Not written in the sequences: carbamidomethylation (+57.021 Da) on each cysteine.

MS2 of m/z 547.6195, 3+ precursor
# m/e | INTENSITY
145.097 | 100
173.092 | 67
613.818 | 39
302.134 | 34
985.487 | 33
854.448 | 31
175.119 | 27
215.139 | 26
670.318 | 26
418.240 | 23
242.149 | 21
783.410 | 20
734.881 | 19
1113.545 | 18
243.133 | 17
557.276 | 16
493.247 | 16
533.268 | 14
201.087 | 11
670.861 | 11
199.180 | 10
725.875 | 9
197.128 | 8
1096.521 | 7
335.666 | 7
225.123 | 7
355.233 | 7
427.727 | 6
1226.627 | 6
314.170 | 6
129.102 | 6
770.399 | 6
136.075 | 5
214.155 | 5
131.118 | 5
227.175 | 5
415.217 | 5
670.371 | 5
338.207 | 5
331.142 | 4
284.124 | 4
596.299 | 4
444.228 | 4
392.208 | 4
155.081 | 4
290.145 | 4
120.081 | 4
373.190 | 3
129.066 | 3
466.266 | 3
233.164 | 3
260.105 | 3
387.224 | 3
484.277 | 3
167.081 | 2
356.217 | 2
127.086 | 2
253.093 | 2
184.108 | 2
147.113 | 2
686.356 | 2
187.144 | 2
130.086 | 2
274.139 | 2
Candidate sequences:
- TAEIIQMALHDKDR | confident
PTMs: none
Elemental formula: C69H117N21O23S
Error: +0.9 ppm
Bond coverage: 13 of 13
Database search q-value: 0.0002
Ion assignments:
  145.097 a2
  155.081 b2-H2O
  173.092 b2
  175.119 y1
  199.180 int(II-CO)
  201.087 int(AE)
  214.155 int(IQ-CO)
  215.139 int(EI-CO)
  225.123 int(EI-H2O)
  227.175 int(II)
  242.149 int(IQ)
  243.133 int(EI)
  253.093 int(HD)
  260.105 int(QM)
  274.139 a3
  284.124 b3-H2O
  290.145 y2
  302.134 b3
  314.170 int(AEI)
  331.142 int(QMA)
  335.666 y5 2+
  338.207 int(EII-H2O)
  355.233 int(IIQ)
  356.217 int(EII)
  373.190 int(IQM)
  387.224 a4
  392.208 y6 2+
  415.217 b4
  418.240 y3
  427.727 y7 2+
  444.228 int(IQMA)
  484.277 int(EIIQ)
  493.247 y8 2+
  533.268 y4
  557.276 y9 2+
  613.818 y10 2+
  725.875 y12-H2O 2+
  734.881 y12 2+
  770.399 y13 2+
  783.410 y6
  854.448 y7
  985.487 y8
  1096.521 y9-NH3
  1113.545 y9
  1226.627 y10

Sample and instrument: The sample: organism: SEM1b microbial consortium (Ruminiclostridium thermocellum, Coprothermobacter proteolyticus, Methanothermobacter thermautotrophicus and others); material: cells from culture; medium: spruce cellulose medium; time: 13 h. The proteins had been digested by trypsin. The instrument was Q Exactive, and the fragmentation method was HCD.